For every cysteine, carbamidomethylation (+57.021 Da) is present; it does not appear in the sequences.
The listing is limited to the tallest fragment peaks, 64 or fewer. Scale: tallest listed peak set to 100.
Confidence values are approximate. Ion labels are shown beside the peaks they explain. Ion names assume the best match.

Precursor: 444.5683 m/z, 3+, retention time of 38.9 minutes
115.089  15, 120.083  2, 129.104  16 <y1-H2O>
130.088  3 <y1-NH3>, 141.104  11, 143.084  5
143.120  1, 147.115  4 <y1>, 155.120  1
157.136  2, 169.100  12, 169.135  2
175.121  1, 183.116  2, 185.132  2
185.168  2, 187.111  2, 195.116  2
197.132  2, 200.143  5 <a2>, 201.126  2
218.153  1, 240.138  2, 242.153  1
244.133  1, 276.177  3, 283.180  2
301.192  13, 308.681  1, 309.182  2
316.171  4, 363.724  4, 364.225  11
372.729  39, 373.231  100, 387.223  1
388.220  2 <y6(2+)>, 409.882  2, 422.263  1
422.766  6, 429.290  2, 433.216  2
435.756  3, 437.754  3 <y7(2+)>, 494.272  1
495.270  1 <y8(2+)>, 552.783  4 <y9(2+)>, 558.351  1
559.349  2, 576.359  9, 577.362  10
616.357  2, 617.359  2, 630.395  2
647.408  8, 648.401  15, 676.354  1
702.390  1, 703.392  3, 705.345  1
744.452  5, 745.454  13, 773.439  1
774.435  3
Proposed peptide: NIDDVKEELEK
Est. probability: 90%
Mods: none
Elemental formula: C56H94N14O23
Calculated monoisotopic mass: 1330.6616 Da
Precursor error: +16.1 ppm
Cleavages seen: 5 of 10
Neutral mass: 1330.683 Da
Stretches of unproven order: N1-I2, K6-E10

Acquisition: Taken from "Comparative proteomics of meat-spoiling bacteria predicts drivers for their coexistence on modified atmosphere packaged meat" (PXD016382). Sample conditions: material: bacterial cells; medium: meat simulation medium; time: exponential growth phase. Digestion was done with trypsin. The instrument was Q Exactive HF-X, and the fragmentation method was HCD.